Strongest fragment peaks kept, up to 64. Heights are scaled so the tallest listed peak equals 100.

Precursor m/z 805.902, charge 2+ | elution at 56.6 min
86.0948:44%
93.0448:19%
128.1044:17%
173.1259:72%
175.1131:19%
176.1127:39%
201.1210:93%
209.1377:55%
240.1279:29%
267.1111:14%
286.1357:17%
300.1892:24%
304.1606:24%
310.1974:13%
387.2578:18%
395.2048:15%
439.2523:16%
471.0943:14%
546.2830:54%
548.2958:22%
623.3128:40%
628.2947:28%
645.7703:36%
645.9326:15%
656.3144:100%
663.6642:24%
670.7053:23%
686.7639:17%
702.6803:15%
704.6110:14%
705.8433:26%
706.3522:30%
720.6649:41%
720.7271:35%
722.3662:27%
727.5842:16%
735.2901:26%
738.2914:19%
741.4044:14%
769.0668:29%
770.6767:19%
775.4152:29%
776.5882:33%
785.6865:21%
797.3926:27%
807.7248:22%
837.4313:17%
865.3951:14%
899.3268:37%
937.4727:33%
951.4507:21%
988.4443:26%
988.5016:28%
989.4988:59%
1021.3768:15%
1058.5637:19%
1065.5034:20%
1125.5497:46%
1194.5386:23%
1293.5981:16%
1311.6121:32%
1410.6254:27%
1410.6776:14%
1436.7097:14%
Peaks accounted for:
86.0948 imm(L/I)
173.1259 a2
201.1210 b2
300.1892 b3
304.1606 y2
546.2830 y4
623.3128 b6
656.3144 y11++
705.8433 y12++
797.3926 precursor-NH3++
988.5016 y8
1065.5034 b10
1125.5497 y9
1293.5981 y11-H2O
1311.6121 y11
1410.6776 y12
1436.7097 b13
Best hit: SIVGEHVDVEELER
Est. probability: 0.99
Modifications: none | Share of listed intensity explained: 37% | Bond coverage: 7 of 13 | Protein's organism: Haloferax mediterranei | Order taken from the database: S1-I2, G4-E5, V7-E10, E11-L12

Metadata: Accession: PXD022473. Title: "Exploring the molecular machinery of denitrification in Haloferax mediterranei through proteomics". Organism of origin: Haloferax mediterranei ATCC 33500. The sample: strain: R-4 (ATCC 33500); material: membrane fraction (detergent micelles); genotype: wild type; treatment: anaerobic with 50 mM nitrate (denitrifying); time: 6 days anaerobic incubation; medium: 20% salt water with 0.5% yeast extract; extract: Triton X-100 solubilised membrane proteins; method: reversed-phase peptide LC, positive ESI QTOF, Auto MS/MS. Digest: trypsin. The fragments were produced by CID.